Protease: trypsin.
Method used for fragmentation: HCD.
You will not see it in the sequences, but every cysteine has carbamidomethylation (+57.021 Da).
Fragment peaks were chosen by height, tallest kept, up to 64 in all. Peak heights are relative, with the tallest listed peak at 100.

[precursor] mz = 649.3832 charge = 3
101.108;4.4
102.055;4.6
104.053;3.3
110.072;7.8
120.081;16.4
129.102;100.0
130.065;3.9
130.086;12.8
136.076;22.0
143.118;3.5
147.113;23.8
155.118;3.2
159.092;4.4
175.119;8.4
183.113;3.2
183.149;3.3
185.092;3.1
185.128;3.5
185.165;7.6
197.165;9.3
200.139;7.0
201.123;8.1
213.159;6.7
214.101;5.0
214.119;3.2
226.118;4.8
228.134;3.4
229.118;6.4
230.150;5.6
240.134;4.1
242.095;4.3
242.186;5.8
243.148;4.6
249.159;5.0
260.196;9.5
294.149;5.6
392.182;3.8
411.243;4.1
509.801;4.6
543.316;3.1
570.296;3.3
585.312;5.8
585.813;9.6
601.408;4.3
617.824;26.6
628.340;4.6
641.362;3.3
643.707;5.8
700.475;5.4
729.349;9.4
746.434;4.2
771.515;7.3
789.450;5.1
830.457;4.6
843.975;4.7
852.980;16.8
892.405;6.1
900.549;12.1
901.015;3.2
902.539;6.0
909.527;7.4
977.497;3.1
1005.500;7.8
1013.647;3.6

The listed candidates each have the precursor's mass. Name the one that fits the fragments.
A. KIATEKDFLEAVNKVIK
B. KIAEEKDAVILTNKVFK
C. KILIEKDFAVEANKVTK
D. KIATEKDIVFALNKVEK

It's A: KIATEKDFLEAVNKVIK. Matched b and y ion counts: 12 for A, 4 for B, 5 for C and 5 for D.

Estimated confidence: almost certain
Assigned peaks: y1-H2O 129.102, y1 147.113, y15²⁺ 852.980, imm(F) 120.081, y1-NH3 130.086, y8 900.549, y2 260.196, y16²⁺ 909.527, y7 771.515, b2 242.186, precursor-NH3³⁺ 643.707, y6 700.475, b15²⁺ 843.975, imm(E) 102.055, a1 101.108, y5 601.408, y9 1013.647, y16-NH3²⁺ 901.015, b5 543.316